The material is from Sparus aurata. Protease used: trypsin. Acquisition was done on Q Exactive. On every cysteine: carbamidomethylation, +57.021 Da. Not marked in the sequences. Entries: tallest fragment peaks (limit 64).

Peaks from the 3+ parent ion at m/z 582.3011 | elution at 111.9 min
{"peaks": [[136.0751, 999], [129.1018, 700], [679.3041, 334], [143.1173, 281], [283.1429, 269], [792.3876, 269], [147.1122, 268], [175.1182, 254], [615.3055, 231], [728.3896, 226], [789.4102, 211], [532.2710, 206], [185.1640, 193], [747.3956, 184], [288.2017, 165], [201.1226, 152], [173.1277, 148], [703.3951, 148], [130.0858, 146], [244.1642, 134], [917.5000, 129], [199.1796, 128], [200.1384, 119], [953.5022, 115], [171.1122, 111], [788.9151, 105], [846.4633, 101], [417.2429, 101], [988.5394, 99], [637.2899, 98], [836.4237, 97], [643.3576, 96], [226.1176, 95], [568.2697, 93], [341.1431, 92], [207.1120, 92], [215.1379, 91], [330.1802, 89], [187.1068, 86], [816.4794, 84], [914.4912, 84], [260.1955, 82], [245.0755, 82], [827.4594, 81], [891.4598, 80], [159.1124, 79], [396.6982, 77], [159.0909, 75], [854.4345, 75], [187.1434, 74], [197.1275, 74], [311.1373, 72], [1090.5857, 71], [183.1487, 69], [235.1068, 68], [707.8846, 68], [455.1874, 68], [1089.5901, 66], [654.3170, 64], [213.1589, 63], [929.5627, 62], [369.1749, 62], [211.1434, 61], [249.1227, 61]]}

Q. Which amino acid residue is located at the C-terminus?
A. Arginine (R).

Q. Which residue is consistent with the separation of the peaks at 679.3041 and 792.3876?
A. gap=113.0835; residue=leucine or isoleucine (L/I); residue mass=113.0841

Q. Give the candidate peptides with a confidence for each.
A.
1. AKPQDNLSVIM(+15.99)DEIR (prob. 99%)

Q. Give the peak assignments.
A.
mz,ion
679.3041,y5
792.3876,y6
175.1182,y1
615.3055,y5-CH4SO
728.3896,y6-CH4SO
532.2710,y4
288.2017,y2
200.1384,b2
953.5022,b9
417.2429,y3
637.2899,b6-NH3
836.4237,b8-H2O
568.2697,internal PQDNL
341.1431,internal PQD
914.4912,y8-CH4SO
827.4594,y7-CH4SO
891.4598,y7
396.6982,y6++
854.4345,b8
455.1874,internal PQDN
654.3170,b6

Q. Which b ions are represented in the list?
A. b2, b6, b8 and b9.

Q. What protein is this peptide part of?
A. Keratin 97 (LOC115578798, A0A671TRP5), residues 227 to 241.

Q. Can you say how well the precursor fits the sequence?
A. Compared with the calculated m/z (582.3015), the error amounts to -0.6 ppm.